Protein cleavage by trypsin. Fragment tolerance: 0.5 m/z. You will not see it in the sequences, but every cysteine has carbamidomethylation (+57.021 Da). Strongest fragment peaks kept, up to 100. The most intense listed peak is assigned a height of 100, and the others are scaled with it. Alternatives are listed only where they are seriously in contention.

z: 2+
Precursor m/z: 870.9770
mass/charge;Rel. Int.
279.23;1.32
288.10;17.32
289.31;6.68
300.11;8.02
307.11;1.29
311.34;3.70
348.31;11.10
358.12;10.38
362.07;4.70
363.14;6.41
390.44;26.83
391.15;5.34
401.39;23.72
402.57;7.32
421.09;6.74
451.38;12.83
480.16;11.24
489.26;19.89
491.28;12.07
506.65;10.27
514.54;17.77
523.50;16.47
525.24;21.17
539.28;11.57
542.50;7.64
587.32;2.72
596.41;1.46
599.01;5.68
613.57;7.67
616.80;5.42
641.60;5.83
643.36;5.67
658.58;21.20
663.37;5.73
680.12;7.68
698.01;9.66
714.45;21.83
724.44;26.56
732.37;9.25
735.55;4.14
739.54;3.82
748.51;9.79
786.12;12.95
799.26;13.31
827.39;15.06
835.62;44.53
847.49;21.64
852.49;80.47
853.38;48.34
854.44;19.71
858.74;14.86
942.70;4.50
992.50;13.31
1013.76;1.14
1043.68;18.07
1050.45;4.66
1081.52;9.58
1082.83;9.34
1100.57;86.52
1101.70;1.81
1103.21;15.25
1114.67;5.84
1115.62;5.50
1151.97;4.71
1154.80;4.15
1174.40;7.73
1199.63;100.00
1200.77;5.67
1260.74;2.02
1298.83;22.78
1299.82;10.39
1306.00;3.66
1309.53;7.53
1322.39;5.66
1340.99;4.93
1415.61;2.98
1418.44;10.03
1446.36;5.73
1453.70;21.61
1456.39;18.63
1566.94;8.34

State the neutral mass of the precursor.
1739.939 Da, i.e. (m/z − 1.00728) × 2.

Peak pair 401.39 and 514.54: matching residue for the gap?
A residue mass of 113.08, that of leucine or isoleucine (L/I), matches the observed gap of 113.15.

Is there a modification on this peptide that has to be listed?
Yes, specifically acetylation on the N-terminus.

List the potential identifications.
(ac)-QNGTVVGTDIAELLLR
Confidence: probable, 90%
Other candidates: nothing close

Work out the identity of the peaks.
y2: 288.10
y3: 401.39
y4: 514.54
y5: 643.36
y6: 714.45
y7: 827.39
y8: 942.70
y9: 1043.68
y10: 1100.57
y11: 1199.63
y12: 1298.83
y15 2+: 786.12
b8: 799.26
b14: 1453.70
b15: 1566.94
b5-NH3: 525.24
b7-H2O: 680.12
b11-NH3: 1081.52
y3 M+1: 402.57
y10 M+1: 1101.70
y11 M+1: 1200.77
y12 M+1: 1299.82

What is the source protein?
Protein transport protein Sec16A (SEC16A, O15027), residues 1547 to 1562.

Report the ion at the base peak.
The m/z 1199.63 peak is y11, meaning the last 11 residues (VGTDIAELLLR), charge 1+.

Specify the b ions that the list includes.
b8, b14 and b15.